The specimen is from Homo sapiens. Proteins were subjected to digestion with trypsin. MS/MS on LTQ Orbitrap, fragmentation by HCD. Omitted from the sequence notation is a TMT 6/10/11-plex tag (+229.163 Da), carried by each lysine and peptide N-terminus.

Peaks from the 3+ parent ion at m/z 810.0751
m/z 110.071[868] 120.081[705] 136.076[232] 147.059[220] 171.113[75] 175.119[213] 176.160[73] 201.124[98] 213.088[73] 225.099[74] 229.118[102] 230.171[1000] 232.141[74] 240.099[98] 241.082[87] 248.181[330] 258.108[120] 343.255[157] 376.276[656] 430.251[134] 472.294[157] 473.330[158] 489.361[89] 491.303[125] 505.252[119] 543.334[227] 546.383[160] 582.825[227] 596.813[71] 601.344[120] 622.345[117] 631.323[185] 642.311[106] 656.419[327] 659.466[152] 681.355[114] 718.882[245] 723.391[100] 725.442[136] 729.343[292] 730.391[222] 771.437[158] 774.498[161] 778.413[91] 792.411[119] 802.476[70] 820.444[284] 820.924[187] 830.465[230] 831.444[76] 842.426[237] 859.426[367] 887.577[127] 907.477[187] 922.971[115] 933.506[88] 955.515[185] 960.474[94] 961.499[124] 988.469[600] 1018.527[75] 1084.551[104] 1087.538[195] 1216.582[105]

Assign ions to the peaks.
175.12 → y1 +R
232.14 → y2 +G
505.25 → y4 +SW
642.31 → y5 +H
729.34 → y6 +S
842.43 → y7 +L
955.52 → y8 +L
1084.55 → y9 +E
343.26 → b1 +I
472.29 → b2 +E
601.34 → b3 +E
730.39 → b4 +E
859.43 → b5 +E
988.47 → b6 +E
1087.54 → b7 +V
1216.58 → b8 +E
960.47 → a6
110.07 → imm(H)
230.17 → cleaved tag

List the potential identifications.
* IEEEEEVEQELLSHSWGR - 90%

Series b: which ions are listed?
b1, b2, b3, b4, b5, b6, b7 and b8.

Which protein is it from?
Inactive tyrosine-protein kinase PRAG1 (PRAG1, Q86YV5), residues 639 to 656.